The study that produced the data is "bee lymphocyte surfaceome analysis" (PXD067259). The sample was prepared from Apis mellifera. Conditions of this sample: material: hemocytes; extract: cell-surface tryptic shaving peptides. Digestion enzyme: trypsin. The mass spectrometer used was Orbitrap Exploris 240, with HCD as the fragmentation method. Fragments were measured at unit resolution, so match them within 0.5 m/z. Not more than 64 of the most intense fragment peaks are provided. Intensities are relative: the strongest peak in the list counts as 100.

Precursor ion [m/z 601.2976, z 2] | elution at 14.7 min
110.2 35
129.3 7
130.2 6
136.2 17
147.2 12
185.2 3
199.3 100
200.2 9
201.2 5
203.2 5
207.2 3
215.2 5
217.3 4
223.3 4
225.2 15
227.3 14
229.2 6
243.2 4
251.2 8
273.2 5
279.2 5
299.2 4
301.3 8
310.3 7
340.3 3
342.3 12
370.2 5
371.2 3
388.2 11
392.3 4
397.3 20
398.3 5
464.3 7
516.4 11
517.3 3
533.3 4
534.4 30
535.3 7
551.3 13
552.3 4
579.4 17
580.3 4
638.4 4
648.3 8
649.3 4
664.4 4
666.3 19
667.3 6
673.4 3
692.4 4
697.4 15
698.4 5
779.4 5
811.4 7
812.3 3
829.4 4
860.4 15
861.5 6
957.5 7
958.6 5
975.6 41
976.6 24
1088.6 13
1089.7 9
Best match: IIDYYHSYK (0.99)
Calculated mass: 1200.5815 Da | Error: -0.7 ppm | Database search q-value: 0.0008 | From protein: Hexamerin 70a (Hex70a, A0A8U0WQF3) | Taxon: Apis mellifera | Precursor neutral mass: 1200.581 Da | Order not fixed by the main ion series: none
Fragment assignments:
147.2	y1
310.3	y2
397.3	y3
534.4	y4
697.4	y5
860.4	y6
975.6	y7
1088.6	y8
227.3	b2
342.3	b3
129.3	y1-H2O
516.4	y4-H2O
957.5	y7-H2O
199.3	a2
110.2	immonium H
136.2	immonium Y
398.3	y3 13C
535.3	y4 13C
698.4	y5 13C
861.5	y6 13C
976.6	y7 13C
1089.7	y8 13C